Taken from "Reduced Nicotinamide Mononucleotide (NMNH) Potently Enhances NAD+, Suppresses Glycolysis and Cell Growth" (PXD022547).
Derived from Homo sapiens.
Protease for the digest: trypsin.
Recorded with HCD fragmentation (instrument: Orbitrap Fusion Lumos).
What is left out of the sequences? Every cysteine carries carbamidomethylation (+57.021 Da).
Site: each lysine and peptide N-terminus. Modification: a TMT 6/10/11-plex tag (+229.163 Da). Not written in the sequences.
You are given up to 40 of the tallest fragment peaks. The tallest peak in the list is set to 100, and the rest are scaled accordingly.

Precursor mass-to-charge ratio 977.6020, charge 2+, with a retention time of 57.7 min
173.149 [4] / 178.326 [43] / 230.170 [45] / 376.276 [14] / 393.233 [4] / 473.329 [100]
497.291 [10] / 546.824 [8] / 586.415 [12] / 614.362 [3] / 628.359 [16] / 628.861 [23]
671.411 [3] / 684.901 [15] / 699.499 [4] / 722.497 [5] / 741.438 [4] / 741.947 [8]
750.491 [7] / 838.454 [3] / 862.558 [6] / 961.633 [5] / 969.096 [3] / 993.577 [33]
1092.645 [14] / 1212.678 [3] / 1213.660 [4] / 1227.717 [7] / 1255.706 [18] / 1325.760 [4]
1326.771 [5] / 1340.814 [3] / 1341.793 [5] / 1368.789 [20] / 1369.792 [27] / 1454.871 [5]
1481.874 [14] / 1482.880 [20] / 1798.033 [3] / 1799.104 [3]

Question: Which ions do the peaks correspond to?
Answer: 376.276 (y1 +K), 473.329 (y2 +P), 586.415 (y3 +L), 699.499 (y4 +L), 862.558 (y5 +Y), 961.633 (y6 +V), 393.233 (b1 +Y), 750.491 (b2 +K), 993.577 (b4 +QD), 1092.645 (b5 +V), 546.824 (b5^2), 1255.706 (b6 +Y), 628.359 (b6^2), 1368.789 (b7 +L), 684.901 (b7^2), 1481.874 (b8 +L), 741.438 (b8^2), 722.497 (a2), 1227.717 (a6), 969.096 (prec-NH3^2), 230.170 (cleaved tag), 628.861 (b6^2 M+1), 1369.792 (b7 M+1), 1482.880 (b8 M+1)

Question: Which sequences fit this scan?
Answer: {"YKQDVYLLPK": "99%"}

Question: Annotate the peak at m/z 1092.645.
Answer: m/z 1092.645 is b5: the first 5 residues (YKQDV), charge 1+.

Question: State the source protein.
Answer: S-adenosylhomocysteine hydrolase-like protein 1 (AHCYL1, O43865), residues 477 to 486 (other genes whose proteins hold it: 1).